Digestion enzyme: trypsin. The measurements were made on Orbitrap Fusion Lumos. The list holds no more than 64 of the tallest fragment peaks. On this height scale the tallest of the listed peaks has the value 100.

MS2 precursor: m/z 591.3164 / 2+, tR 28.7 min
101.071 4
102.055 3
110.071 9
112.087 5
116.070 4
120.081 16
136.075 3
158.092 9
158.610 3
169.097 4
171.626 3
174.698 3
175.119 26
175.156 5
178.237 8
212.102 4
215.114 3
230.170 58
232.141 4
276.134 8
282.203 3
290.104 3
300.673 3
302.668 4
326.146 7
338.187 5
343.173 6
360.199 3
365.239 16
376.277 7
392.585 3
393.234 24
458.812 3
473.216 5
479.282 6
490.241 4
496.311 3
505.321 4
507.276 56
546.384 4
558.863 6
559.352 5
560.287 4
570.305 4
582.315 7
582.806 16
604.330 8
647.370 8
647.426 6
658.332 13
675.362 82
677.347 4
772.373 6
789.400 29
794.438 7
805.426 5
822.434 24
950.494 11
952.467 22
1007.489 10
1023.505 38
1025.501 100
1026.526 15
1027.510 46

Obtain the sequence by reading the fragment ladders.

From precursor m/z 591.3164 and charge 2+, the neutral mass comes to 1180.618 Da.

The y ions, taken from the C-terminus, build up from water plus a proton (19.018):
y1 175.119: +156.101 = R
y2 232.141: +57.022 = G
y3 360.199: +128.058 = Q
y? 789.400: +429.201 = an unread stretch
From the final y ion to the whole peptide (MH+): 392.23 = Y with the terminal +229.16

b-ion series, N-terminus onward, starting at 1.007 (a proton):
b1 393.234: +392.227 = Y with the terminal +229.16
b2 507.276: +114.042 = N
b3 604.330: +97.054 = P
b4 675.362: +71.032 = A
b5 822.434: +147.072 = F
b6 950.494: +128.060 = Q
Final b -> MH+ less water: 213.12 = a mass that would fit G + R, or N + V

[TMT6plex]-YNPAFQGR, calculated mass 1180.619 Da, is the peptide that was matched.

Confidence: secure, 99%
Identified fragments: 101.071 is imm. Q, 112.087 is imm. R-NH3, 120.081 is imm. F, 136.075 is imm. Y, 158.092 is y1-NH3, 169.097 is int(PA), 175.119 is y1, 212.102 is int(NP), 215.114 is y2-NH3, 230.170 is tag ion, 232.141 is y2, 276.134 is int(FQ), 343.173 is y3-NH3, 360.199 is y3, 365.239 is a1, 393.234 is b1, 479.282 is a2, 507.276 is b2, 582.315 is prec-H2O^2, 582.806 is prec-NH3^2, 604.330 is b3, 647.370 is a4, 675.362 is b4, 772.373 is y7-NH3, 789.400 is y7, 794.438 is a5, 822.434 is b5, 950.494 is b6